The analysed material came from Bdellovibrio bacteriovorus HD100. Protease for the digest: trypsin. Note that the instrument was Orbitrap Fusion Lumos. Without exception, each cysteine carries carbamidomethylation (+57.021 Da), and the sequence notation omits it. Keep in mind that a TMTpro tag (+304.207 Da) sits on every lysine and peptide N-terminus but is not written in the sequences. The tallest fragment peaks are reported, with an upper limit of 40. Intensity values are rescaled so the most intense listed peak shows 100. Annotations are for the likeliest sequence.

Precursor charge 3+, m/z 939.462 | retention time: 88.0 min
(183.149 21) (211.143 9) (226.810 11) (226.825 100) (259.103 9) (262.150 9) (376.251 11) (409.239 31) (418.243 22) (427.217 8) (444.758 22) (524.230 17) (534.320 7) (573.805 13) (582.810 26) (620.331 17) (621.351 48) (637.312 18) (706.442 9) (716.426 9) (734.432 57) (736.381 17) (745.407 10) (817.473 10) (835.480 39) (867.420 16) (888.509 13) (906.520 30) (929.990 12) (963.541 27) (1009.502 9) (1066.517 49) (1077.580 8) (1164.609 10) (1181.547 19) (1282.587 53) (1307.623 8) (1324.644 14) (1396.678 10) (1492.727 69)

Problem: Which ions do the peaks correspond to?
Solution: 1492.727 is y14, 734.432 is b5, 1282.587 is y12, 1066.517 is y10, 621.351 is b4, 835.480 is b6, 906.520 is b7, 963.541 is b8, 183.149 is internal PI-CO, 1181.547 is y11, 637.312 is y5, 524.230 is y4, 736.381 is y6, 867.420 is y7, 1324.644 is b11, 888.509 is b7-H2O, 376.251 is b1, 1164.609 is b10, 817.473 is b6-H2O, 1009.502 is y9, 716.426 is b5-H2O, 211.143 is internal PI, 259.103 is internal GNS, 706.442 is a5, 262.150 is y2, 427.217 is internal PITD, 1307.623 is b11-NH3, 1077.580 is b9, 534.320 is b3

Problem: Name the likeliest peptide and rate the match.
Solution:
1) ATGSITAGNSCPITDGAAMVLMMSR, probability 99%

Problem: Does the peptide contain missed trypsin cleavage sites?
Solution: None were missed.

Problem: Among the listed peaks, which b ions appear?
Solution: b1, b3, b4, b5, b6, b7, b8, b9, b10 and b11.

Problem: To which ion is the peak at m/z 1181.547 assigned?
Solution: You are looking at y11 at m/z 1181.547, which corresponds to the last 11 residues (DGAAMVLMMSR), charge 1+.